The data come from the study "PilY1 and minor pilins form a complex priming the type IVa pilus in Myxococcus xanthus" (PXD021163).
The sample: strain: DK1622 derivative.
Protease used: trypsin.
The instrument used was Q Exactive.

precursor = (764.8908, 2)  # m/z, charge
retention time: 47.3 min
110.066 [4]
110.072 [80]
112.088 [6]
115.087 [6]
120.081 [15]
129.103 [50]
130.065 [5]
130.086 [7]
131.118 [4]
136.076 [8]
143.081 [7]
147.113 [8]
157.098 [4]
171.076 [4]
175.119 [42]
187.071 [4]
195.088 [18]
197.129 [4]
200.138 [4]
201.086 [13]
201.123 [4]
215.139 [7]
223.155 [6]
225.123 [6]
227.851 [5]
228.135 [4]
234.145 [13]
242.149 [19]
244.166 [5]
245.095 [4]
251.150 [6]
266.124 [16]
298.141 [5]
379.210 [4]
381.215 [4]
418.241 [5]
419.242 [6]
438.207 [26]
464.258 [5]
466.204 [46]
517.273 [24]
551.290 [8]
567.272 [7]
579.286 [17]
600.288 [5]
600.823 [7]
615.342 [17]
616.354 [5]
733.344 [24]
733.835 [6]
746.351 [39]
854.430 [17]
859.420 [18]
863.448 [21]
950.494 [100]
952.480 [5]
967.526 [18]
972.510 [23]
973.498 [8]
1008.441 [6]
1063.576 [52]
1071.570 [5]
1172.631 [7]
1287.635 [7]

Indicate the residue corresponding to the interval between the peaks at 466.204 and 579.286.
With a residue mass of 113.084, leucine or isoleucine (L/I) matches the gap of 113.082.

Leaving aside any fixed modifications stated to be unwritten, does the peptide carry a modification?
No, none to report.

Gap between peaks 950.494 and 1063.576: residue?
A gap of 113.082 fits leucine or isoleucine (L/I), residue mass 113.084.

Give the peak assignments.
  175.12 y1
  615.34 y5
  863.45 y7
  950.49 y8
  1063.58 y9
  600.82 y10++
  201.09 b2
  466.20 b5
  579.29 b6
  438.21 a5
  551.29 a6
  195.09 int GH
  197.13 int TL-H2O
  201.12 int IS
  215.14 int TL
  223.16 int HI-CO
  251.15 int HI
  266.12 int AGH
  379.21 int AGHI
  110.07 imm. H
  112.09 imm. R-NH3
  120.08 imm. F

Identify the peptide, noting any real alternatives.
1. AEAGHISFTPTLER, probability 0.99